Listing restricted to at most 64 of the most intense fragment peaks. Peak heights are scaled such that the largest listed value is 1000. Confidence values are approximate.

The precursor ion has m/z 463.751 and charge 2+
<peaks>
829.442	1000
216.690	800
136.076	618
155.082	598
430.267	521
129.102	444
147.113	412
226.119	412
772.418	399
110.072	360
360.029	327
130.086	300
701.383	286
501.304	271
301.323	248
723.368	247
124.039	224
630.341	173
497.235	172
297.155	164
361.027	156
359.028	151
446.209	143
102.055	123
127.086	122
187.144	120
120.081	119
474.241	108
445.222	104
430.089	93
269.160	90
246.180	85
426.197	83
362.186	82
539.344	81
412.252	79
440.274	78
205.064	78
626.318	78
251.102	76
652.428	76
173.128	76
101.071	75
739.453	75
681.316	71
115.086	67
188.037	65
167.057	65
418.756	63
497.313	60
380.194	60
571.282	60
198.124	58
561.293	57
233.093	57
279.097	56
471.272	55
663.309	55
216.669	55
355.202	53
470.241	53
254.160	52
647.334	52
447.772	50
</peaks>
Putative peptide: PGAAEAPSVK [0.99]
Modifications: none; Chemical formula: C40H67N11O14; Calculated mass: 925.4869 Da; Intensity explained: 52%; Protein match: Neurocan core protein (Ncan, P55066); Organism: Mus musculus; Observed mass: 925.487 Da; Residues whose order the peaks leave open: P7-S8
Assignments: immonium E (102.055), a2 (127.086), y1-18 (129.102), y1-17 (130.086), y1 (147.113), b2 (155.082), a3 (198.124), b3 (226.119), y2 (246.180), a4 (269.160), b4 (297.155), y4-18 (412.252), b5 (426.197), y4 (430.267), b6 (497.235), y5 (501.304), y6 (630.341), b8-18 (663.309), b8 (681.316), y7 (701.383), y8 (772.418), y9 (829.442)

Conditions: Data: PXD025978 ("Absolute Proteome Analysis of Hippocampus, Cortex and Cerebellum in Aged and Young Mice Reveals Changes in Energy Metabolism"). The sample was taken from Mus musculus. Sample conditions: strain: C57BL/10J; extract: SDS lysate, MED FASP LysC and trypsin digest. Digestion enzyme: trypsin. Precursors were fragmented using HCD; instrument: Q Exactive HF.